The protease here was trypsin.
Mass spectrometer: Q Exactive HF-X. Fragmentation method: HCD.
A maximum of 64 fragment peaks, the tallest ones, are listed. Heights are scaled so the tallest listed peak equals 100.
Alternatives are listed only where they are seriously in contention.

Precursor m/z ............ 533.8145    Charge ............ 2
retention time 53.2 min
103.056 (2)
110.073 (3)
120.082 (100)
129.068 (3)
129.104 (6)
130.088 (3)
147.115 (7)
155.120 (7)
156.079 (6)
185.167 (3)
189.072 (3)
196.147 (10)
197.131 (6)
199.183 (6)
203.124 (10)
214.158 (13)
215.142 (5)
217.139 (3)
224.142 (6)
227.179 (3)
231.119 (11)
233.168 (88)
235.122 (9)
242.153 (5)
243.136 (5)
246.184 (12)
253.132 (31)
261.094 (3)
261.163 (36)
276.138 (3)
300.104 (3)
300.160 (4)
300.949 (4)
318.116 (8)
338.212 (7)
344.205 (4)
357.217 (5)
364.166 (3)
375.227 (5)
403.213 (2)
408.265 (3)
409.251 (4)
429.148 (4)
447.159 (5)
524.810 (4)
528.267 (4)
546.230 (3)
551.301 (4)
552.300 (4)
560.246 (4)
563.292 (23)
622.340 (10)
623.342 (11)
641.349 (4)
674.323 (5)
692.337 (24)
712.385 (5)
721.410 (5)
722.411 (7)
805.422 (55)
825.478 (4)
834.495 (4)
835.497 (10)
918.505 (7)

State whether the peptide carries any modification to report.
No.

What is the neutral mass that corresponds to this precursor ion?
A neutral mass of 1065.614 Da follows from (m/z − 1.00728) × 2.

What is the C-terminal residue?
H, that is, histidine.

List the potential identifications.
QIIAIFQPH
Probability correct: 99%

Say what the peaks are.
F immonium (120.082) | y2 (253.132) | a2 (214.158) | y2-18 (235.122) | b3-17 (338.212) | y1 (156.079) | b2-18 (224.142) | y6 (712.385) | b2 (242.153) | y4 (528.267) | parent-18^2+ (524.810) | y5 (641.349) | b4-17 (409.251) | y7 (825.478) | b4-18 (408.265) | H immonium (110.073) | y3-17 (364.166)

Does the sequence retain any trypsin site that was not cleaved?
Count: 0.

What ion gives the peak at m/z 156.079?
mz=156.079; ion=y1; description=the last residue (H), charge 1+

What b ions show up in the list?
b2.

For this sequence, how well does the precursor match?
Using the theoretical m/z of 533.8058, one obtains an error of +16.2 ppm.